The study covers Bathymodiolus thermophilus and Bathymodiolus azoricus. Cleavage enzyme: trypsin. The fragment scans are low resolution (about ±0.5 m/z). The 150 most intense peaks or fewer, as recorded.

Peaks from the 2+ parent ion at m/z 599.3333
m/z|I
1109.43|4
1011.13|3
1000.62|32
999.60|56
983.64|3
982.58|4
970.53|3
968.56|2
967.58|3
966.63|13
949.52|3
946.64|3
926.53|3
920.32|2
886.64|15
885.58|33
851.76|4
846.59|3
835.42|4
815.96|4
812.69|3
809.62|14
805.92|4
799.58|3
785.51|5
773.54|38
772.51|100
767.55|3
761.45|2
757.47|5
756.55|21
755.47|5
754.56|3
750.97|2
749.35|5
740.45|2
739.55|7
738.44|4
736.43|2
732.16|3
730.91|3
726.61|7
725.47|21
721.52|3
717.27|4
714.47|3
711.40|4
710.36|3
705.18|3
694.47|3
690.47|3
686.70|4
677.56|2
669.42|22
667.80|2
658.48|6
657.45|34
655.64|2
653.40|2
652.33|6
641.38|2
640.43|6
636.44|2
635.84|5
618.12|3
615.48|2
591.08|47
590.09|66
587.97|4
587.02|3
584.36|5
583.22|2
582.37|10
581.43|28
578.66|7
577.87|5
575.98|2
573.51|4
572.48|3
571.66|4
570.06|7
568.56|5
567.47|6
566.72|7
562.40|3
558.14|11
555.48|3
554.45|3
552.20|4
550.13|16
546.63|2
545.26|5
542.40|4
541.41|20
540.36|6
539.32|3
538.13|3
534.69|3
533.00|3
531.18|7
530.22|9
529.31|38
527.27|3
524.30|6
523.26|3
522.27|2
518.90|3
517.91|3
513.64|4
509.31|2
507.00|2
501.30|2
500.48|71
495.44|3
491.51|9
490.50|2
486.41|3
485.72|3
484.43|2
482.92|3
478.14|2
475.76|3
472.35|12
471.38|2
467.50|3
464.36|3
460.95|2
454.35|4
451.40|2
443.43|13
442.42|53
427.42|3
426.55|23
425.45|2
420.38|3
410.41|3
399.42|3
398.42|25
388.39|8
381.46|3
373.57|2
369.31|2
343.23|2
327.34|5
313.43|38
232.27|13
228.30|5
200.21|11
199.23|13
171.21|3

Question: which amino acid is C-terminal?
Arginine, symbol R.

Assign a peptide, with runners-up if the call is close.
#1 VVNIDQSPIGR	99%

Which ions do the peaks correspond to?
772.51 y7; 500.48 y9²⁺; 590.09 parent-H2O²⁺; 999.60 y9; 442.42 y4; 773.54 y7 isotope; 529.31 y5; 313.43 b3; 657.45 y6; 885.58 y8; 1000.62 y9 isotope; 398.42 a4; 426.55 b4; 669.42 b6; 756.55 b7; 541.41 b5; 550.13 y10²⁺; 886.64 y8 isotope; 199.23 b2; 966.63 b9; 232.27 y2; 443.43 y4 isotope; 530.22 y5 isotope; 491.51 y9-H2O²⁺; 658.48 y6 isotope; 640.43 y6-NH3; 755.47 y7-NH3; 757.47 b7 isotope; 327.34 y3-H2O; 542.40 b5 isotope; 738.44 b7-H2O; 982.58 y9-NH3; 427.42 b4 isotope; 967.58 b9 isotope; 171.21 a2; 641.38 y6-NH3 isotope

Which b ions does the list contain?
b2, b3, b4, b5, b6, b7 and b9.